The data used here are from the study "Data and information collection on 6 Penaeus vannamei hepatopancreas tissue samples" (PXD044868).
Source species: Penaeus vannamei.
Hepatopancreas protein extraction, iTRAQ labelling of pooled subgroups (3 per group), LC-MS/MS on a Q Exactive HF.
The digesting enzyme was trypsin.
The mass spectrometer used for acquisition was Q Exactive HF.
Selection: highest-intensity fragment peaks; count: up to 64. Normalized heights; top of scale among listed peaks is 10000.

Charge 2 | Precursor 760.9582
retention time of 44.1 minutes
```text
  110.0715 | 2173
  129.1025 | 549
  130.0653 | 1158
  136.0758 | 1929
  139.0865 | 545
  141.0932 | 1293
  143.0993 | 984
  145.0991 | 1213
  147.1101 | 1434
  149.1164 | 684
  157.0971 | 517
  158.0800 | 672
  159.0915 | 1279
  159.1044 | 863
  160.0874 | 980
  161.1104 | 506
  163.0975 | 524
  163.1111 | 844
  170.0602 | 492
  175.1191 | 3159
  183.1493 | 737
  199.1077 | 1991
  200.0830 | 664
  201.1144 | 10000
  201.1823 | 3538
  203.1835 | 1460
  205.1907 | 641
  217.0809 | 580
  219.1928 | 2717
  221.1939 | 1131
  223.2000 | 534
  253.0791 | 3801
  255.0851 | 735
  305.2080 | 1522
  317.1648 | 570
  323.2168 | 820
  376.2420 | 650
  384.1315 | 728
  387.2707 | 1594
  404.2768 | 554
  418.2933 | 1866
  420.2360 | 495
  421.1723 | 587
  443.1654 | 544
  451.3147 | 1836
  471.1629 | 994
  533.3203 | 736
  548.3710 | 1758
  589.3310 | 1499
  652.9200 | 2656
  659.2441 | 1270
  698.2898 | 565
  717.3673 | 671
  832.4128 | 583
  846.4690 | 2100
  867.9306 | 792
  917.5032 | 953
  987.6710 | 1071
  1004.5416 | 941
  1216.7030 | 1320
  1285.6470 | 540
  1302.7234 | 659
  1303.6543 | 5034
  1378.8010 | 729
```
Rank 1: TDFGLGLLRPK[iTRAQ8plex]
ID confidence: likely
Observed mass: 1519.902 Da
Explained peaks:
* 217.08 = b2
* 421.17 = b4
* 451.31 = y1
* 548.37 = y2
* 652.92 = y9++
* 987.67 = y6